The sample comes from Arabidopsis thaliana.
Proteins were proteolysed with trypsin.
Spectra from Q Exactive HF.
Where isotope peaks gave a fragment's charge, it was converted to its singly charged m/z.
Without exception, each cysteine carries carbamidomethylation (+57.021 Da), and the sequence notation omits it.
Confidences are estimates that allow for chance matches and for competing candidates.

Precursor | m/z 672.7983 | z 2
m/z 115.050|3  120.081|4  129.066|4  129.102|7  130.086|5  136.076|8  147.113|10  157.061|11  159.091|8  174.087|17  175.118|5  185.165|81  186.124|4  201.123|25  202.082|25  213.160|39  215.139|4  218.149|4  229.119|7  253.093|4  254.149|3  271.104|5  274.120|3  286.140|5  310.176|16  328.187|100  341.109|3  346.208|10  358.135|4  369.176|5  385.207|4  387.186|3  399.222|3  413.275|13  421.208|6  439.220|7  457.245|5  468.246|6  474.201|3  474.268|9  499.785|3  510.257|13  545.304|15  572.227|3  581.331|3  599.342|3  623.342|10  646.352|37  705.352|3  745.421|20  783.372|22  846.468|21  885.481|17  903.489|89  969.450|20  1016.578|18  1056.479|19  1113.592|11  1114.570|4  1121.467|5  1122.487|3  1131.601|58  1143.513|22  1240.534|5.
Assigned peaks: 129.102 (y1-H2O); 130.086 (y1-NH3); 136.076 (imm Y); 147.113 (y1); 159.091 (imm W); 174.087 (a2); 202.082 (b2); 271.104 (b3-H2O); 310.176 (y2); 358.135 (b4-H2O); 421.208 (y3-H2O); 439.220 (y3); 474.201 (internal-CLAE); 510.257 (y4); 623.342 (y5); 783.372 (y6); 969.450 (y7); 1056.479 (y8); 1143.513 (y9)
Proposed peptides:
1. NSSSWCLAEYK (high)
PTMs: only the fixed ones
Monoisotopic mass: 1343.5816 Da
Cleavages seen: 9 of 10
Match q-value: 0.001
Measured neutral mass: 1343.582 Da
Order taken from the database: N1-S2